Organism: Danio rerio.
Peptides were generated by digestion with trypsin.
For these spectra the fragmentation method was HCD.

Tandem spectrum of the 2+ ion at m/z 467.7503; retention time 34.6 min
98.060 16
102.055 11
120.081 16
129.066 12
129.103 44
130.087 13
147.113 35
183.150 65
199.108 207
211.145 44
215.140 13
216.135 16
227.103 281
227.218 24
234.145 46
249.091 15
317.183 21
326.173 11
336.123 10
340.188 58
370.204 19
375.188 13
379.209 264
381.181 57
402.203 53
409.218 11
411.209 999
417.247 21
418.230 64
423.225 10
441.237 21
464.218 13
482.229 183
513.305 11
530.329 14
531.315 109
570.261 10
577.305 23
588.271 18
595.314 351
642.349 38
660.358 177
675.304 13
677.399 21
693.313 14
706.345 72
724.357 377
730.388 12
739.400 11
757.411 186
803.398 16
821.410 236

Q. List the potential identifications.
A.
1. IPEITM(ox)SK (99%)

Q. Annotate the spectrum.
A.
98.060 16 ?
102.055 11 imm(E)
120.081 16 ?
129.066 12 ?
129.103 44 y1-18
130.087 13 y1-17
147.113 35 y1
183.150 65 a2
199.108 207 int. PE-28
211.145 44 b2
215.140 13 int. IT
216.135 16 y2-18
227.103 281 int. PE
227.218 24 ?
234.145 46 y2
249.091 15 int. TM(ox)
317.183 21 y3-64
326.173 11 ?
336.123 10 int. TM(ox)S
340.188 58 b3
370.204 19 ?
375.188 13 ?
379.209 264 y7-64(2+)
381.181 57 y3
402.203 53 y7-18(2+)
409.218 11 ?
411.209 999 y7(2+)
417.247 21 ?
418.230 64 y4-64
423.225 10 ?
441.237 21 int. PEIT
464.218 13 y4-18
482.229 183 y4
513.305 11 ?
530.329 14 ?
531.315 109 y5-64
570.261 10 ?
577.305 23 y5-18
588.271 18 int. PEITM(ox)
595.314 351 y5
642.349 38 ?
660.358 177 y6-64
675.304 13 int. PEITM(ox)S
677.399 21 ?
693.313 14 ?
706.345 72 y6-18
724.357 377 y6
730.388 12 ?
739.400 11 ?
757.411 186 y7-64
803.398 16 y7-18
821.410 236 y7